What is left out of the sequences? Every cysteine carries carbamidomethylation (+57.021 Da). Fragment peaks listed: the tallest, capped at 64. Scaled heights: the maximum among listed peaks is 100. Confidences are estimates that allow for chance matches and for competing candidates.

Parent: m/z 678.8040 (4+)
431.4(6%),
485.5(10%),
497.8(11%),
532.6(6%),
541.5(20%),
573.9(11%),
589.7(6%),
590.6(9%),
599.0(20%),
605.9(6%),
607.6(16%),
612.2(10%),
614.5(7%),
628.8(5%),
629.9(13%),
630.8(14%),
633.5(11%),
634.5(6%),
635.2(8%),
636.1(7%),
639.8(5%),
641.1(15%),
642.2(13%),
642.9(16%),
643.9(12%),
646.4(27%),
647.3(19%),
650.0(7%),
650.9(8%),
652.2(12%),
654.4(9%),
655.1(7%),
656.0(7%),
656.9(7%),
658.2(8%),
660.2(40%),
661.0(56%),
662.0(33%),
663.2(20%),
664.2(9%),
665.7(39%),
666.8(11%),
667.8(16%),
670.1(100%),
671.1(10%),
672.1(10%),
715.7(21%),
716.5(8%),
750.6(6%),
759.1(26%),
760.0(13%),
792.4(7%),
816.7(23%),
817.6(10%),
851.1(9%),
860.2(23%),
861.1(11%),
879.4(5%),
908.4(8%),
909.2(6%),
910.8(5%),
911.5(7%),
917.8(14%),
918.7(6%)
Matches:
1) KAESSSDSSDSDSSEDEAPAKPVSATK	90%
PTMs: none; Formula: C107H174N30O52; Calculated monoisotopic mass: 2711.1893 Da; Mass error: -0.9 ppm; Share of listed intensity explained: 25%; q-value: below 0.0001; Protein: Nucleolar and coiled-body phosphoprotein 1 (Nolc1, P41777); Neutral mass: 2711.187 Da
Matched peaks: y14++ 715.7; y15++ 759.1; y17++ 860.2; y18++ 917.8; y20+++ 670.1; b8+ 792.4; b9+ 879.4; b10++ 497.8; b12++ 599.0

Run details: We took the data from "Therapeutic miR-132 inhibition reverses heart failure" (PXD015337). The sample under study is from Rattus norvegicus. The sample: material: neonatal rat cardiomyocytes, membrane protein fraction. Peptides were produced with trypsin as the protease. Mass spectrometer used: Orbitrap Fusion Lumos. Fragments were measured at unit resolution, so match them within 0.5 m/z.